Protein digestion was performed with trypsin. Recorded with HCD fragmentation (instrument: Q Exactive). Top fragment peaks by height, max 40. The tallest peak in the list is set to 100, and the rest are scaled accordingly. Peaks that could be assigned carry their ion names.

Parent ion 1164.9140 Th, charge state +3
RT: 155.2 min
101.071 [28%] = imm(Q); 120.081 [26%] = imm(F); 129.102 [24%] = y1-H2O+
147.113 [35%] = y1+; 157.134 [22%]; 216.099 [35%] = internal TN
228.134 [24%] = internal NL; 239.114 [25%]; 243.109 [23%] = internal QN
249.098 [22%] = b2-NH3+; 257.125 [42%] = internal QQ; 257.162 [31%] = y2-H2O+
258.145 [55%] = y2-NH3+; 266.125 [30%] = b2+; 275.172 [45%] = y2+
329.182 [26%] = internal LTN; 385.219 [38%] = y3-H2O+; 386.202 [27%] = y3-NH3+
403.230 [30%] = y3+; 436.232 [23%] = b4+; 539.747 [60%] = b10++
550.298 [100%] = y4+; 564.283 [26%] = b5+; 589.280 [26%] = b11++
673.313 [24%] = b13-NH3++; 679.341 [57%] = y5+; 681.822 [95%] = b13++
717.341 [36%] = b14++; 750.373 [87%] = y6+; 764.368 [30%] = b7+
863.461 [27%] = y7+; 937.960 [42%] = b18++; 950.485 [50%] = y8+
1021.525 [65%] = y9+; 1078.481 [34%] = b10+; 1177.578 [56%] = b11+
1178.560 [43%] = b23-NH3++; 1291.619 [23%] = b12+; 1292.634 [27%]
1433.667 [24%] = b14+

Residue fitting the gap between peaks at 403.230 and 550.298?
That is a gap of 147.068, so it matches phenylalanine (F) (residue mass 147.068).

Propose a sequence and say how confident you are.
HQGLQAEENAVNAALTNLAQQNGVASLAEFQQK
Estimated probability: 99%

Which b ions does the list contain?
b2, b4, b5, b7, b10, b11, b12, b13, b14 and b18.

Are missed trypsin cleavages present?
No missed sites.

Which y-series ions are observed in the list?
y1, y2, y3, y4, y5, y6, y7, y8 and y9.

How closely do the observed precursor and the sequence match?
A theoretical m/z of 1164.9204 puts the error at -5.5 ppm.